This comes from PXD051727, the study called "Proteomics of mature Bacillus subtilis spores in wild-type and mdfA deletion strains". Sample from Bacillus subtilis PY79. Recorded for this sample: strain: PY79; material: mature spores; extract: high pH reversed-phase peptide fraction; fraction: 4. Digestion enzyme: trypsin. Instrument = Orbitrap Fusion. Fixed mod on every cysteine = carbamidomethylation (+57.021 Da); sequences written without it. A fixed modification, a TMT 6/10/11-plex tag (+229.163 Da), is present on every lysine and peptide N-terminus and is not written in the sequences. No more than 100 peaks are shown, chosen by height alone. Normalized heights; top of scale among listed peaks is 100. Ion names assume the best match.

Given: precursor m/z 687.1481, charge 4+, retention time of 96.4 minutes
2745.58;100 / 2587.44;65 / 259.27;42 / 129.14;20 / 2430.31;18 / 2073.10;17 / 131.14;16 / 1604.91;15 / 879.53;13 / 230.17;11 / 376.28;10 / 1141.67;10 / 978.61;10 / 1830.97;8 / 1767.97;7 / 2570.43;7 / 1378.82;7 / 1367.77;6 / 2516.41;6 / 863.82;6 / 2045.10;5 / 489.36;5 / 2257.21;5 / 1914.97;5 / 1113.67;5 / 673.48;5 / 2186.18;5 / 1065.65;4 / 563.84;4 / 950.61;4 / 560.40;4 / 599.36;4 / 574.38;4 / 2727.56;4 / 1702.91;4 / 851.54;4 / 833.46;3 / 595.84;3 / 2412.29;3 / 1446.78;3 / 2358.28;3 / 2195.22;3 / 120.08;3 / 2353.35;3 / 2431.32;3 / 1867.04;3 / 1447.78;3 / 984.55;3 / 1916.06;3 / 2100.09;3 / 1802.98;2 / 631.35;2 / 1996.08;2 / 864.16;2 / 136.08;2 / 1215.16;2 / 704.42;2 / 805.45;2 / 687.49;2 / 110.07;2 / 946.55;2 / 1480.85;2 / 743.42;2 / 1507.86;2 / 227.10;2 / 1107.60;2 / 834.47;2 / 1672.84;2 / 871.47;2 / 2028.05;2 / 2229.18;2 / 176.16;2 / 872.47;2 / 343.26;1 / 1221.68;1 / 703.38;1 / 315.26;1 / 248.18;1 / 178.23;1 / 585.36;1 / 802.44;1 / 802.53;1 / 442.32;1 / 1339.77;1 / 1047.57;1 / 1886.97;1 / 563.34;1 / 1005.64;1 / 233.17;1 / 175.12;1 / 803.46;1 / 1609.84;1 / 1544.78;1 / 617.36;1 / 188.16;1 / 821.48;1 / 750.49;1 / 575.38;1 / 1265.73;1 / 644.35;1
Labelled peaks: 376.28 (y1 +K) | 489.36 (y2 +I) | 560.40 (y3 +A) | 673.48 (y4 +L) | 802.53 (y5 +E) | 1265.73 (y9) | 1378.82 (y10 +L) | 1507.86 (y11 +E) | 1604.91 (y12 +P) | 1767.97 (y13 +Y) | 1867.04 (y14 +V) | 1996.08 (y15 +E) | 2353.35 (y16 +K) | 750.49 (b2 +YK) | 879.53 (b3 +E) | 978.61 (b4 +V) | 1141.67 (b5 +Y) | 1367.77 (b7 +PE) | 1480.85 (b8 +L) | 1702.91 (b10 +AE(+21.98)) | 1830.97 (b11 +Q) | 2073.10 (b13 +LE) | 2186.18 (b14 +L) | 2257.21 (b15 +A) | 851.54 (a3) | 950.61 (a4) | 1113.67 (a5) | 1339.77 (a7) | 1802.98 (a11) | 2045.10 (a13) | 2745.58 (precursor) | 136.08 (Imm-Y) | 230.17 (intact tag) | 129.14 (reporter) | 131.14 (reporter)
Leading candidate: YKEVYPELAEQLELAIK and a sodium ion in place of a proton (+21.982 Da), position not fixed by the fragments
Confidence: 90%
Protein match: Transketolase (tkt, P45694)
Organism: Bacillus subtilis